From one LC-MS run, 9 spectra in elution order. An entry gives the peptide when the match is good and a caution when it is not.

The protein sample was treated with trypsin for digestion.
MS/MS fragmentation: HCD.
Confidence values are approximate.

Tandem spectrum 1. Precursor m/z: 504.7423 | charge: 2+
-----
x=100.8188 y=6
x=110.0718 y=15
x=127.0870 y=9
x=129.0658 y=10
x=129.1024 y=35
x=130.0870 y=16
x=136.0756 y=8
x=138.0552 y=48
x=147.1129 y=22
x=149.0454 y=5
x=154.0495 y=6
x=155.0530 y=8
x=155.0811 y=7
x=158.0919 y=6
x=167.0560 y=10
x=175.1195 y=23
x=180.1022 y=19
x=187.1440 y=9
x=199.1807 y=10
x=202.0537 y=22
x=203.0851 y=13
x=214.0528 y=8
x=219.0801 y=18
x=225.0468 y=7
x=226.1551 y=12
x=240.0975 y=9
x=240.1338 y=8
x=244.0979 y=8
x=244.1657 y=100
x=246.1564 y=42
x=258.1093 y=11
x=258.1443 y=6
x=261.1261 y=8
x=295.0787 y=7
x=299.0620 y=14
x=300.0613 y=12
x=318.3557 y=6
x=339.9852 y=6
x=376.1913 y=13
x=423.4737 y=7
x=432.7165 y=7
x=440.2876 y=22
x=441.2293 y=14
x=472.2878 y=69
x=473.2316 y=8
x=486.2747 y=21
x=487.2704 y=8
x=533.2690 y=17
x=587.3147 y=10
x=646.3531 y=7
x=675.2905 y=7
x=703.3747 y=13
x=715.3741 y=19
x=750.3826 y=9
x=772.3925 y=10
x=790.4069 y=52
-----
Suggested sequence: AM(ox)SGLTADAR 0.99
Chemical formula: C39H69N13O16S
Intensity explained: 24%
Matched peaks: 155.0811 = b2-CH4SO, 158.0919 = y1-NH3, 175.1195 = y1, 219.0801 = b2, 240.1338 = int. SGL-H2O, 246.1564 = y2, 258.1093 = int. ADA, 258.1443 = int. SGL, 533.2690 = y5, 646.3531 = y6, 703.3747 = y7, 772.3925 = y8-H2O, 790.4069 = y8

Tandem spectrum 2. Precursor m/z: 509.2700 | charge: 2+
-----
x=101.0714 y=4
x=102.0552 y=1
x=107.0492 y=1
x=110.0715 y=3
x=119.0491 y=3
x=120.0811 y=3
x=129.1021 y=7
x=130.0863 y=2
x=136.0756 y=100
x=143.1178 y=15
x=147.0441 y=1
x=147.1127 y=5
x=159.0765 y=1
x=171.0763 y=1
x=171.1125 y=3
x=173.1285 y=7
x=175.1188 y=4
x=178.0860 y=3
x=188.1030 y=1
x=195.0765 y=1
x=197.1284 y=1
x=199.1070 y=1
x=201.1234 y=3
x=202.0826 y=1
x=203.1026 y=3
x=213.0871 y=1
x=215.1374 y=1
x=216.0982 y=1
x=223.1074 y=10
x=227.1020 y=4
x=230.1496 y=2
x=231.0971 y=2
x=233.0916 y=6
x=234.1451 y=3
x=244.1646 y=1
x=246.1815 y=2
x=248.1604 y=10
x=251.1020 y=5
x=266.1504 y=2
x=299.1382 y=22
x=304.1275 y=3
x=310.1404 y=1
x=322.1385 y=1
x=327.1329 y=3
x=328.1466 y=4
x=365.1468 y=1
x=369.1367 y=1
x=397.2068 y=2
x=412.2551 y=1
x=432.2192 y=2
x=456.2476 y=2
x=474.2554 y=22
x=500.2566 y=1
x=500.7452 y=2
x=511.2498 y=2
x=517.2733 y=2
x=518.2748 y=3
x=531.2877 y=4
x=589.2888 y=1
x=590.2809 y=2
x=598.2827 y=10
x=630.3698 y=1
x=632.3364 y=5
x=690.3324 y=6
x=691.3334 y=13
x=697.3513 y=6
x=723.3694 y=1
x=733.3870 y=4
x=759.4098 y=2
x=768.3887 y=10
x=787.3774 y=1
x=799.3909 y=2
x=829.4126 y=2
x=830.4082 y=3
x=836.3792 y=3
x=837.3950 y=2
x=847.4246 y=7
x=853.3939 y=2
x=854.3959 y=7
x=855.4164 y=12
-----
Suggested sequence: GINTTVQER 0.85; else another sequence or form 0.15
Chemical formula: C41H72N14O16
Intensity explained: 14%
Matched peaks: 101.0714 = imm Q, 102.0552 = imm E, 143.1178 = a2, 171.1125 = b2, 175.1188 = y1, 266.1504 = y4++, 432.2192 = y3, 531.2877 = y4, 632.3364 = y5, 697.3513 = b7-NH3, 733.3870 = y6, 829.4126 = y7-H2O, 847.4246 = y7

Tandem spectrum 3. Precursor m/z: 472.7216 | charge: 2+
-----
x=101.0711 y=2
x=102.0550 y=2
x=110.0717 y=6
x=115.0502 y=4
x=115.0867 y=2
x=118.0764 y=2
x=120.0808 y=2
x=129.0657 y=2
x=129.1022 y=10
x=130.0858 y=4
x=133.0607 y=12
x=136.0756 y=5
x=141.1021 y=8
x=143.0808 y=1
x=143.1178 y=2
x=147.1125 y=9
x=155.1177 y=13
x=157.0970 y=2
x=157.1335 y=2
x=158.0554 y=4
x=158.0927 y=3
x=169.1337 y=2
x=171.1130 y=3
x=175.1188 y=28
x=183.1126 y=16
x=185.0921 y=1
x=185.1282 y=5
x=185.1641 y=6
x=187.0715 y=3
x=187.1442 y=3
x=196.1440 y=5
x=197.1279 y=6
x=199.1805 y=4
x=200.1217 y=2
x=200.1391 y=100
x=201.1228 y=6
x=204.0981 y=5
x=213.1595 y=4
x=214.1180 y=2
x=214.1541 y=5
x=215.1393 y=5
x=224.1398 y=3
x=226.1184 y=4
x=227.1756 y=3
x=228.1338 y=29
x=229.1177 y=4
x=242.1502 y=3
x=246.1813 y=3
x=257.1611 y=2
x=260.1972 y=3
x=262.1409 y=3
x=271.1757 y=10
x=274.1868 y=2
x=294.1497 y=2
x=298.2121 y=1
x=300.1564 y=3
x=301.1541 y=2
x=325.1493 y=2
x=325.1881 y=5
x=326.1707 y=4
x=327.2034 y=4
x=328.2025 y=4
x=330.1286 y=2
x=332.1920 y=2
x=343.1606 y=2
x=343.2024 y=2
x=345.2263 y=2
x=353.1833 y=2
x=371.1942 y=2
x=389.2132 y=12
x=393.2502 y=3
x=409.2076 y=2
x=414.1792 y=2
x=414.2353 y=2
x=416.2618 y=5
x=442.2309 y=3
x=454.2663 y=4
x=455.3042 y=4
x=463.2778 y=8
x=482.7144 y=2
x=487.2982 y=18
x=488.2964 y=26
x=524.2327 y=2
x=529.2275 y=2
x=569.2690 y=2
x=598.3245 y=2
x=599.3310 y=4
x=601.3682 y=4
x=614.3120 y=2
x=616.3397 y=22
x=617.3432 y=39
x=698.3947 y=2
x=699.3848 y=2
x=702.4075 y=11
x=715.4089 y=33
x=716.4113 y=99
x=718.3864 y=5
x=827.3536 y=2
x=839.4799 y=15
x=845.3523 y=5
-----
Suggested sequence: VGTYDFDK 0.85; else another sequence or form 0.15
Chemical formula: C43H61N9O15
Intensity explained: 6%
Matched peaks: 120.0808 = imm F, 129.1022 = a2, 130.0858 = y1-NH3, 136.0756 = imm Y, 147.1125 = y1, 157.0970 = b2, 262.1409 = y2, 409.2076 = y3, 414.1792 = y7-H2O++, 524.2327 = y4, 827.3536 = y7-H2O

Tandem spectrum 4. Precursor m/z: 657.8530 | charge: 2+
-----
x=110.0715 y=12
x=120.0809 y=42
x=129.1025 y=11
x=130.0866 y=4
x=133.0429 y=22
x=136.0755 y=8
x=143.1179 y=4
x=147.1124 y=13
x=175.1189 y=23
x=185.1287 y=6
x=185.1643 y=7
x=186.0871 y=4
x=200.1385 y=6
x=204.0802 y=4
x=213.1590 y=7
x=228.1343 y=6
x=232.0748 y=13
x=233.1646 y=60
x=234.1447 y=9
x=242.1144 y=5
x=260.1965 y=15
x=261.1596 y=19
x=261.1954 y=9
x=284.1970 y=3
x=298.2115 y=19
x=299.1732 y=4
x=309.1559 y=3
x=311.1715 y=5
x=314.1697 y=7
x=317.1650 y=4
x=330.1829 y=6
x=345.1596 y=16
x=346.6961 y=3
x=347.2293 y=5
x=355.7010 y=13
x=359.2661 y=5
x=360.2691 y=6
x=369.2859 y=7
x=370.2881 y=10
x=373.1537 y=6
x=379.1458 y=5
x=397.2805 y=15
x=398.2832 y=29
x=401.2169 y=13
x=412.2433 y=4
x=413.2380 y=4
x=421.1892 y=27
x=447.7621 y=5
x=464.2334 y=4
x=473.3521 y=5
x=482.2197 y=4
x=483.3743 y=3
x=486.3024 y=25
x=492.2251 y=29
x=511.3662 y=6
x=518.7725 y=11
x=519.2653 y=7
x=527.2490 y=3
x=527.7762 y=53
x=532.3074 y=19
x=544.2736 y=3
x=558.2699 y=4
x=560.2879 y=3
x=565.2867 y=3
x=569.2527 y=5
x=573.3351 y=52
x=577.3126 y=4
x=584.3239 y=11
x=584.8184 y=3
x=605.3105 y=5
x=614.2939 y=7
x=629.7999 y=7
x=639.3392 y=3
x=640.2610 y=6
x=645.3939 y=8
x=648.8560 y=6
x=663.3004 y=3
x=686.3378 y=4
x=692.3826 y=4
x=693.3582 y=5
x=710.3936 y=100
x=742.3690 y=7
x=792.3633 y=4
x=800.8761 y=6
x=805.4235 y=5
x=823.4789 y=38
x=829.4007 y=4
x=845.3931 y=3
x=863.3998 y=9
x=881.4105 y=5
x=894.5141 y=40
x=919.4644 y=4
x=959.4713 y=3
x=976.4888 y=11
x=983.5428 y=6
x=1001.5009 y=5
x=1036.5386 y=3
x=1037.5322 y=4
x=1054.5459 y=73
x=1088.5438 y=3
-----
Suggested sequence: FIC(cam)AIHSPTLR 0.99
Chemical formula: C59H95N17O15S
Intensity explained: 63%
Matched peaks: 110.0715 = imm H, 120.0809 = imm F, 133.0429 = imm C(cam), 175.1189 = y1, 185.1287 = int. AI, 204.0802 = int. C(cam)A-CO, 232.0748 = int. C(cam)A, 233.1646 = a2, 261.1596 = b2, 345.1596 = int. IC(cam)A, 346.6961 = y6-H2O++, 355.7010 = y6++, 412.2433 = y7++, 421.1892 = b3, 447.7621 = y8++, 464.2334 = a4, 482.2197 = int. C(cam)AIH, 486.3024 = y4, 492.2251 = b4, 518.7725 = y9-H2O++, 519.2653 = y9-NH3++, 527.7762 = y9++, 573.3351 = y5, 577.3126 = a5, 584.3239 = y10++, 605.3105 = b5, 692.3826 = y6-H2O, 710.3936 = y6, 742.3690 = b6, 823.4789 = y7, 829.4007 = b7, 894.5141 = y8, 1036.5386 = y9-H2O, 1054.5459 = y9

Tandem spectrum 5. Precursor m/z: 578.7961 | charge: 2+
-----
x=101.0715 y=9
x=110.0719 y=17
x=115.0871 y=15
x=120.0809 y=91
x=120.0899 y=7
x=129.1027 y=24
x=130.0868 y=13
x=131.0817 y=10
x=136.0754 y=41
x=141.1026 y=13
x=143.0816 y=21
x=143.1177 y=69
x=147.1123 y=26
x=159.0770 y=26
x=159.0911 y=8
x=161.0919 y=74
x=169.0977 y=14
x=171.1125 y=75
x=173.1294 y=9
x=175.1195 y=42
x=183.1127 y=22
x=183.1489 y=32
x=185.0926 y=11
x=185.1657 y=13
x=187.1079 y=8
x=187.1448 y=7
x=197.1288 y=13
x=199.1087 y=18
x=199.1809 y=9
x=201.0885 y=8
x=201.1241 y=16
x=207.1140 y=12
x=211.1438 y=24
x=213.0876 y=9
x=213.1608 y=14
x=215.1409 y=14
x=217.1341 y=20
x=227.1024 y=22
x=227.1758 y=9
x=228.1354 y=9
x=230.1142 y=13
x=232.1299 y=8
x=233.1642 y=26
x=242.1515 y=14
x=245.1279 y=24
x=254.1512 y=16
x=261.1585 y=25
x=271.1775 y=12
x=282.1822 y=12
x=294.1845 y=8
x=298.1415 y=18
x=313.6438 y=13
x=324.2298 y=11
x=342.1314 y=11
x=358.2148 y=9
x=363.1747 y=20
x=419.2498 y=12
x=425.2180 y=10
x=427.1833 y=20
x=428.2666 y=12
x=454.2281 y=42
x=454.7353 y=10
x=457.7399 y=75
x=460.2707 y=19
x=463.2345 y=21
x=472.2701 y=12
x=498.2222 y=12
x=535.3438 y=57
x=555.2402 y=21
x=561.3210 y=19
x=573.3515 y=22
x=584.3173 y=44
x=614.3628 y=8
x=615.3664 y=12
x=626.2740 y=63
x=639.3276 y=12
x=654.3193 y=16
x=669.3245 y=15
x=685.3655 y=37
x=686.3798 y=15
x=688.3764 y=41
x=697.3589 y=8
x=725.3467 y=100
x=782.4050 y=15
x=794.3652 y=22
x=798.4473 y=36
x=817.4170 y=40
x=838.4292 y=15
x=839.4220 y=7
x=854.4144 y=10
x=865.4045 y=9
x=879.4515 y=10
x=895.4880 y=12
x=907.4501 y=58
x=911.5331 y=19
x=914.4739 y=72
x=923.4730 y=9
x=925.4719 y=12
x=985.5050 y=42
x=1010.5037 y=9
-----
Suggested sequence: APEAEQVLSAAA 0.98
Chemical formula: C49H81N13O19
Intensity explained: 19%
Matched peaks: 101.0715 = imm Q, 141.1026 = a2, 143.0816 = y2-H2O, 161.0919 = y2, 169.0977 = b2, 232.1299 = y3, 298.1415 = b3, 498.2222 = b5, 626.2740 = b6, 697.3589 = a7, 725.3467 = b7, 838.4292 = b8, 907.4501 = b9-H2O, 925.4719 = b9

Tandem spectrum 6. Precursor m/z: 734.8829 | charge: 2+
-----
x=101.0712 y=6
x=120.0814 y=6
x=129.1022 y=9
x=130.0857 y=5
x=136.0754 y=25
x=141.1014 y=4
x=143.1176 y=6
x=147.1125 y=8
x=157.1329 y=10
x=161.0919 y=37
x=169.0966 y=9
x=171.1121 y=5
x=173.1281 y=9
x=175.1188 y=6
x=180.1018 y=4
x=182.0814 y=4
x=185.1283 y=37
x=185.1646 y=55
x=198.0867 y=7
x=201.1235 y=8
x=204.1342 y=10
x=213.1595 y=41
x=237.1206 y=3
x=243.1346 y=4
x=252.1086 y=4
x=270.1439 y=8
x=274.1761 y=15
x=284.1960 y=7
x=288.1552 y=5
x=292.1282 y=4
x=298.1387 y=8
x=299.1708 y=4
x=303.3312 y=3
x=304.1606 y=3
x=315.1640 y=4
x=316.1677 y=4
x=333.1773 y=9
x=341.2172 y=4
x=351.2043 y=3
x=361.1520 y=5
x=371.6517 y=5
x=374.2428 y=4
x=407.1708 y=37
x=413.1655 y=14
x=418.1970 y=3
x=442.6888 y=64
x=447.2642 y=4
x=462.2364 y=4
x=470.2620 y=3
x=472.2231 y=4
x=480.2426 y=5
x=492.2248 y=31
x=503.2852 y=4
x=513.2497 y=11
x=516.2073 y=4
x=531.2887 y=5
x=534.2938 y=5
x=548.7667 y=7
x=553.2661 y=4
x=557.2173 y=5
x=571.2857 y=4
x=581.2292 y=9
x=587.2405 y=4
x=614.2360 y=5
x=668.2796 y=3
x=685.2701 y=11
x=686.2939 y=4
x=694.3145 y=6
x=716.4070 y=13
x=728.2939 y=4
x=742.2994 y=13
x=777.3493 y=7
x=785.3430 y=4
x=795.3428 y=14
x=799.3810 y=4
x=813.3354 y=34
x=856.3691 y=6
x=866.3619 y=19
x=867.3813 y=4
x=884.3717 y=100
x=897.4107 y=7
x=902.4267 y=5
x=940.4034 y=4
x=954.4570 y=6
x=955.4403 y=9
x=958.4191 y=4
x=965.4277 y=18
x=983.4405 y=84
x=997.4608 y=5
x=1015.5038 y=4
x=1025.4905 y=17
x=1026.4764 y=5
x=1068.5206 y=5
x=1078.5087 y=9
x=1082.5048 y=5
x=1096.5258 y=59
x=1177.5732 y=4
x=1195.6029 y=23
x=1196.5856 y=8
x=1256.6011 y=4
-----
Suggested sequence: IVPAEDGSGAGAAVIAA 0.75; else another sequence or form 0.25
Matched peaks: 161.0919 = y2, 185.1646 = a2, 213.1595 = b2, 274.1761 = y3, 284.1960 = int. AVI, 298.1387 = int. PAE, 299.1708 = int. GAAV, 413.1655 = int. PAED, 557.2173 = int. PAEDGS, 954.4570 = b11, 1025.4905 = b12, 1078.5087 = b13-H2O, 1096.5258 = b13, 1177.5732 = b14-H2O, 1195.6029 = b14, 1256.6011 = y15

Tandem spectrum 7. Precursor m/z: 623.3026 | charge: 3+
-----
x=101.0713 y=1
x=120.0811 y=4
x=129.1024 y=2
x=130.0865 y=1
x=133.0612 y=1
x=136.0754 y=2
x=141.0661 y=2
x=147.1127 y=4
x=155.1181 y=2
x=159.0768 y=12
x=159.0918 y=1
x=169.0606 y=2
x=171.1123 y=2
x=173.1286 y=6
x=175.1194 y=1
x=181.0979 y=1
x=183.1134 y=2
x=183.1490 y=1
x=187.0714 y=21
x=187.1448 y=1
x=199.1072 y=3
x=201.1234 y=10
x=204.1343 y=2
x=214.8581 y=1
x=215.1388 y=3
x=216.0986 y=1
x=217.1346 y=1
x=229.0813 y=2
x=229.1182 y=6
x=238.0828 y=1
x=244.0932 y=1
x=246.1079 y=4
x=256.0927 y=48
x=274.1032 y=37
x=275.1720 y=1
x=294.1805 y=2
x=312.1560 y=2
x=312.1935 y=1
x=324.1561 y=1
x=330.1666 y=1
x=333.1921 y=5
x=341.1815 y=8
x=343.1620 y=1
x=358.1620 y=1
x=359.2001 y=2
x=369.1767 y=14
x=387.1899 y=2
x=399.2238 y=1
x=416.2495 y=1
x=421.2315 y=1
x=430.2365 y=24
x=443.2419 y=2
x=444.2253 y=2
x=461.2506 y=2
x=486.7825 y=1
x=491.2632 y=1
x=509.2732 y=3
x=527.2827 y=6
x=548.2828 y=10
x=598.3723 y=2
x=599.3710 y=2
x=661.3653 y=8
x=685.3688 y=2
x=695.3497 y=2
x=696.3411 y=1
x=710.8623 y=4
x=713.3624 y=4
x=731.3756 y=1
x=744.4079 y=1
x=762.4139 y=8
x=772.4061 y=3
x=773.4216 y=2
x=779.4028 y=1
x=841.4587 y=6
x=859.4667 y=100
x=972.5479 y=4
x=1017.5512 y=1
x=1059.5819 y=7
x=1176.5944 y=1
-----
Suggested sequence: EM(ox)ESKDASLPTLSQWK as its M+2 isotope 0.99
Chemical formula: C80H128N20O29S
Intensity explained: 79%
Matched peaks: 101.0713 = imm Q, 129.1024 = y1-H2O, 130.0865 = y1-NH3, 141.0661 = int. AS-H2O, 147.1127 = y1, 159.0768 = int. AS, 159.0918 = imm W, 171.1123 = int. PT-CO, 173.1286 = int. SL-CO, 181.0979 = int. PT-H2O, 183.1134 = int. SL-H2O, 187.0714 = int. DA, 187.1448 = int. TL-CO, 199.1072 = int. PT, 201.1234 = int. SL, 215.1388 = int. TL, 216.0986 = int. SQ, 256.0927 = int. DAS-H2O, 274.1032 = int. DAS, 294.1805 = int. LPT-H2O, 312.1935 = int. LPT, 333.1921 = y2, 387.1899 = int. DASL, 399.2238 = int. SLPT, 421.2315 = y7-H2O++, 430.2365 = y7++, 443.2419 = y3-H2O, 444.2253 = y3-NH3, 461.2506 = y3, 486.7825 = y8++, 527.2827 = int. PTLSQ, 548.2828 = y4, 661.3653 = y5, 713.3624 = int. PTLSQW, 744.4079 = y6-H2O, 762.4139 = y6, 841.4587 = y7-H2O, 859.4667 = y7, 972.5479 = y8, 1059.5819 = y9

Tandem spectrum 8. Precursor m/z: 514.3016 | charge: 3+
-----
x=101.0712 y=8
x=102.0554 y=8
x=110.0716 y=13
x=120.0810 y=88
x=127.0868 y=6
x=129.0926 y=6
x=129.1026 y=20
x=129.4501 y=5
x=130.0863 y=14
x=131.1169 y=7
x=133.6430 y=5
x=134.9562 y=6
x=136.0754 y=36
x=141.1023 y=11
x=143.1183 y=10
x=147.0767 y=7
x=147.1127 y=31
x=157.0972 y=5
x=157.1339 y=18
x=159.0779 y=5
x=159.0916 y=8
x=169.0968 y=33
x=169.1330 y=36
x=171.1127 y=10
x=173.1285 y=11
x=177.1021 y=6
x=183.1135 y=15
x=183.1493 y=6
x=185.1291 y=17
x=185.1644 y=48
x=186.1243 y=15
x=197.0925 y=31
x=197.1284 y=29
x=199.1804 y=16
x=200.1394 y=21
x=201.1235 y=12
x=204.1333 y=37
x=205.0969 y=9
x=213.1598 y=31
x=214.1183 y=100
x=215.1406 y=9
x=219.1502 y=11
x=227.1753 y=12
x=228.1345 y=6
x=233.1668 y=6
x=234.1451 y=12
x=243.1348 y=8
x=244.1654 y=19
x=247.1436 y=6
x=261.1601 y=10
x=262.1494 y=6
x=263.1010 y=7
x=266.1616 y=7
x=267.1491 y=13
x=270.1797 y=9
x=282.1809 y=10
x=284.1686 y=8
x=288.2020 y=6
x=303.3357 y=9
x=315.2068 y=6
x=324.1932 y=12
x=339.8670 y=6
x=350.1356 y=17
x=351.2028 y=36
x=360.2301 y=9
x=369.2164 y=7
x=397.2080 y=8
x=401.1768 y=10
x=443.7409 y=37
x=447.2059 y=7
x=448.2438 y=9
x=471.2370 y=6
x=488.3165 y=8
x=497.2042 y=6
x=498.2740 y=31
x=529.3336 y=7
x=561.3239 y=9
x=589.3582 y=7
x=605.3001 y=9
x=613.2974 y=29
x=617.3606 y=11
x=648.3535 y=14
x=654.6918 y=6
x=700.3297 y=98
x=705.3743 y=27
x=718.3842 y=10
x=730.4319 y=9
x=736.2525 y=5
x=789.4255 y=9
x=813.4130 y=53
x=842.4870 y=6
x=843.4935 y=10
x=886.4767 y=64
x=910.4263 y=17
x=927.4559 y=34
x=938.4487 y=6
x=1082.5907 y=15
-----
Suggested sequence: VLFVPVPALSAYHK 0.99
Chemical formula: C76H117N17O17
Intensity explained: 29%
Matched peaks: 110.0716 = imm H, 120.0810 = imm F, 129.1026 = y1-H2O, 130.0863 = y1-NH3, 136.0754 = imm Y, 147.1127 = y1, 185.1644 = a2, 213.1598 = b2, 266.1616 = y2-H2O, 267.1491 = y2-NH3, 282.1809 = int. PAL, 284.1686 = y2, 360.2301 = b3, 443.7409 = y8++, 605.3001 = y5, 718.3842 = y6, 789.4255 = y7, 886.4767 = y8, 1082.5907 = y10

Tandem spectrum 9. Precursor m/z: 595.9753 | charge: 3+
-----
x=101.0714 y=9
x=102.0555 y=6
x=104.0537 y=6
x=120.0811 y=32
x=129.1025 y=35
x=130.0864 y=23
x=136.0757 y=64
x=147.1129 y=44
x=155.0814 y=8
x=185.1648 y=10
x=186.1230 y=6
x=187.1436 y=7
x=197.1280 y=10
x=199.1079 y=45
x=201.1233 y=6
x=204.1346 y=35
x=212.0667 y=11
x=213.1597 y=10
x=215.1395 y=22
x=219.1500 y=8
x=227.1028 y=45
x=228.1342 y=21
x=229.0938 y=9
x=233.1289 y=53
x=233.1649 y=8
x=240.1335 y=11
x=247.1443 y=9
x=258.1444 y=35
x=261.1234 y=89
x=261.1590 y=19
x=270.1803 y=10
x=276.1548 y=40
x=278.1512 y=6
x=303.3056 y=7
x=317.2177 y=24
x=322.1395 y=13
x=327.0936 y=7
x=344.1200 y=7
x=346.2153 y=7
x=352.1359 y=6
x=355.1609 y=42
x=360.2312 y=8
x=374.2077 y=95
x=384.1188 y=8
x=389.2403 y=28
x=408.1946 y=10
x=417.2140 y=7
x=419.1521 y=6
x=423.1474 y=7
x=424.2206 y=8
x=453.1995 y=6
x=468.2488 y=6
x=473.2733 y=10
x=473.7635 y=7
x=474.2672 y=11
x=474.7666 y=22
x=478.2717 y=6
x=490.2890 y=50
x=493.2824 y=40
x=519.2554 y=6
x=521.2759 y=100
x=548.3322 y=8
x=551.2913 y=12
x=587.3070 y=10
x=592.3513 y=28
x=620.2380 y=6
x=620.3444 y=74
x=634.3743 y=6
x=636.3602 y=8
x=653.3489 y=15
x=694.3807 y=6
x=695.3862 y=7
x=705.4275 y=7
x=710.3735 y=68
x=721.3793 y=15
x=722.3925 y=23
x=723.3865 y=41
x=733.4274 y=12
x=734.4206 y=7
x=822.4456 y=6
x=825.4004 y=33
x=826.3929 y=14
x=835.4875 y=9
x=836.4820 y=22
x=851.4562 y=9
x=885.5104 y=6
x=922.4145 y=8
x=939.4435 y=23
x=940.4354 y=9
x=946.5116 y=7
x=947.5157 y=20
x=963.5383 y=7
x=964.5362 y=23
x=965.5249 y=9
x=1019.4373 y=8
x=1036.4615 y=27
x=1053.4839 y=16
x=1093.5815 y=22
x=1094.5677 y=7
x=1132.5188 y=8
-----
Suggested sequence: PYLFVLNNDGYTIEK 0.99
Chemical formula: C84H124N18O25
Intensity explained: 62%
Matched peaks: 102.0555 = imm E, 120.0811 = imm F, 129.1025 = y1-H2O, 130.0864 = y1-NH3, 136.0757 = imm Y, 147.1129 = y1, 185.1648 = int. VL-CO, 187.1436 = int. TI-CO, 197.1280 = int. TI-H2O, 213.1597 = int. VL, 215.1395 = int. TI, 219.1500 = int. FV-CO, 228.1342 = int. LN, 229.0938 = int. NN, 233.1289 = a2, 233.1649 = int. LF-CO, 247.1443 = int. FV, 258.1444 = y2-H2O, 261.1234 = b2, 261.1590 = int. LF, 276.1548 = y2, 322.1395 = int. GYT, 344.1200 = int. NND, 346.2153 = a3, 360.2312 = int. LFV, 374.2077 = b3, 389.2403 = y3, 424.2206 = int. YLF, 490.2890 = y4, 493.2824 = a4, 521.2759 = b4, 592.3513 = a5, 620.3444 = b5, 653.3489 = y5, 710.3735 = y6, 733.4274 = b6, 825.4004 = y7, 922.4145 = y8-NH3, 939.4435 = y8, 1036.4615 = y9-NH3, 1053.4839 = y9